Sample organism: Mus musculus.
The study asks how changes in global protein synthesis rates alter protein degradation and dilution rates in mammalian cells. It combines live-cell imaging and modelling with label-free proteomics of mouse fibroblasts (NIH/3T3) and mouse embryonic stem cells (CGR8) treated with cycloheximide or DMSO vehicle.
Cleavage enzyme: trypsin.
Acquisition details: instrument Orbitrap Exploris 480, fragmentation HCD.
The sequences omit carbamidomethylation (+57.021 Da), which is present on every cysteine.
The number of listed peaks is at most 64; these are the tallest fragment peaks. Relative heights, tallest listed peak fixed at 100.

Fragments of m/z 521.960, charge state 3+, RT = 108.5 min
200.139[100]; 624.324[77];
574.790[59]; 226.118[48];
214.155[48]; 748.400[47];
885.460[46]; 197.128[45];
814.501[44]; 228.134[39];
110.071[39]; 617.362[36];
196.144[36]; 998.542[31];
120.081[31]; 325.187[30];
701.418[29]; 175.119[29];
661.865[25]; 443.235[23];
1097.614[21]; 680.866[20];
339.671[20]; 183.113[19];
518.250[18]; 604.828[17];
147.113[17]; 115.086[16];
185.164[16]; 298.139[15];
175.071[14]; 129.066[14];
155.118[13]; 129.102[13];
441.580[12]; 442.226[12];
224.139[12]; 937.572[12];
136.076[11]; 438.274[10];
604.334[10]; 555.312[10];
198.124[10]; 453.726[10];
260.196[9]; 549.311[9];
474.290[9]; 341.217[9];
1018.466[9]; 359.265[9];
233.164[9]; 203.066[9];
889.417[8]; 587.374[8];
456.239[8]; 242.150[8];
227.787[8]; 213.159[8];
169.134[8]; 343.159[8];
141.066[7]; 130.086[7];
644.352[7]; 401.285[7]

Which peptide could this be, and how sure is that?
{"QLPQVLHMSELLR": "99%"}

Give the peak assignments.
214.155 → a2
748.400 → y6
885.460 → y7
110.071 → imm. H
617.362 → y5
998.542 → y8
325.187 → internal PQV
175.119 → y1
661.865 → y11 2+
443.235 → y7 2+
1097.614 → y9
604.828 → y10-NH3 2+
441.580 → y11 3+
224.139 → b2-H2O
438.274 → internal LPQV
604.334 → y10-H2O 2+
549.311 → y9 2+
242.150 → b2
401.285 → y3
Likely interfering peptide: NLLNLDVIK (2+), giving y1 147.113, b2 228.134, y2 260.196, b3 341.217, y3 359.265, y4 474.290, y5 587.374, y6 701.418, y7 814.501